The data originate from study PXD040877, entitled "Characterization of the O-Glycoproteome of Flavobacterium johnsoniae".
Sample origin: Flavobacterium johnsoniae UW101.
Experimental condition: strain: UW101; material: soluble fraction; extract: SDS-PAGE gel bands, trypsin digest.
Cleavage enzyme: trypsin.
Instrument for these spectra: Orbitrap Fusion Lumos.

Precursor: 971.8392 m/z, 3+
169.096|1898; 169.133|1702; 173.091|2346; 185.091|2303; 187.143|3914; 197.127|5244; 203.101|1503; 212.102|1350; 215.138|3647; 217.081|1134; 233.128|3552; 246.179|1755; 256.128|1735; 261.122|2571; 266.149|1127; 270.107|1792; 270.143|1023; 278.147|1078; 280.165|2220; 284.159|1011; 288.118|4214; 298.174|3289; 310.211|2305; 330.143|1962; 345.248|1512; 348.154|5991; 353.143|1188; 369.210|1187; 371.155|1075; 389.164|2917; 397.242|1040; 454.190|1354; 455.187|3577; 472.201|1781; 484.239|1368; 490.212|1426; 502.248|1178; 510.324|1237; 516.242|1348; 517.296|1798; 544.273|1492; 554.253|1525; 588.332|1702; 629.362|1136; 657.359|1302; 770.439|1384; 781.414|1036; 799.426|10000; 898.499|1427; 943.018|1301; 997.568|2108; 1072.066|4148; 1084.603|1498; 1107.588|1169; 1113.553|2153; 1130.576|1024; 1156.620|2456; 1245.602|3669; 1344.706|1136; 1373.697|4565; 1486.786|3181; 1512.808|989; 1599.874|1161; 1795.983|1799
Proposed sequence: ITTADTPAPYSPVLLKDW(diox)LPNAGDVVK (0.90)
Elemental formula: C133H209N31O42
Mass error: -7.3 ppm
Bonds covered: 15 of 26
Protein match: Transketolase, central region (Fjoh_1475, A5FJW2)
Order taken from the database: I1-T2, T3-D5, T6-P7, P9-S11, P12-V13, W18-L19, P20-N21, G23-D24, V26-K27
Peak annotations:
ion	m/z
y2	246.179
y3	345.248
y5	517.296
y6	588.332
y8	799.426
y10	1130.576
y11	1245.602
y12	1373.697
y13	1486.786
y14	1599.874
y16	1795.983
y16(2+)	898.499
y19(2+)	1072.066
y20(2+)	1107.588
b2	215.138
b5	502.248
y8-H2O	781.414
y10-NH3	1113.553
b2-H2O	197.127
b3-H2O	298.174
b4-H2O	369.210
b5-H2O	484.239
a2	187.143
internal-PA	169.096
internal-TA	173.091
internal-SP	185.091
internal-TT	203.101
internal-PN	212.102
internal-DT	217.081
internal-PY-CO	233.128
internal-PY	261.122
internal-PAP	266.149
internal-TAD-H2O	270.107
internal-TPA	270.143
internal-SPV	284.159
internal-TAD	288.118
internal-PVL	310.211
internal-PYS-H2O	330.143
internal-PYS	348.154
internal-TTAD	389.164
internal-SPVL	397.242
internal-PNAGD	455.187
internal-PAPYS	516.242
internal-PYSPV	544.273
internal-PNAGDV	554.253
internal-PYSPVL	657.359